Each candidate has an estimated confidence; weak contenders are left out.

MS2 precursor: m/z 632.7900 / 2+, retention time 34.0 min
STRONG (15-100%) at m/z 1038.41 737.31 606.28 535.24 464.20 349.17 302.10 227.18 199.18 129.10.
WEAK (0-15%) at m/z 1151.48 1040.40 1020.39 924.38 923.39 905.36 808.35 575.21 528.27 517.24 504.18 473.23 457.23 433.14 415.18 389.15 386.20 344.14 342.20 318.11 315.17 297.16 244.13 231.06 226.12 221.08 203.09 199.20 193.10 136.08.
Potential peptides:
1. LLDDAMAADKSD [99%]
Elemental formula: C51H85N13O22S; Error: +0.1 ppm; Bonds covered: 10 of 11; From protein: Glyoxalase domain-containing protein 4 (GLOD4, Q9HC38); Location: 289-300; Taxon: Homo sapiens; Order not fixed by the main ion series: S11-D12
What each peak is: a(2) at 199.18 | int. AM at 203.09 | y(2) at 221.08 | b(2) at 227.18 | int. DD at 231.06 | int. DK at 244.13 | int. DDA at 302.10 | int. ADK at 315.17 | int. DAM at 318.11 | b(3) at 342.20 | int. LDD at 344.14 | y(3) at 349.17 | int. AADK at 386.20 | int. DAMA at 389.15 | int. LDDA at 415.18 | int. DDAM at 433.14 | b(4) at 457.23 | y(4) at 464.20 | b(5) at 528.27 | y(5) at 535.24 | y(6) at 606.28 | y(7) at 737.31 | y(8) at 808.35 | y(9)-H2O at 905.36 | y(9) at 923.39 | y(10)-H2O at 1020.39 | y(10) at 1038.41 | y(11) at 1151.48

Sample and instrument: The sample originates from Homo sapiens. MS2 fragmentation method: HCD.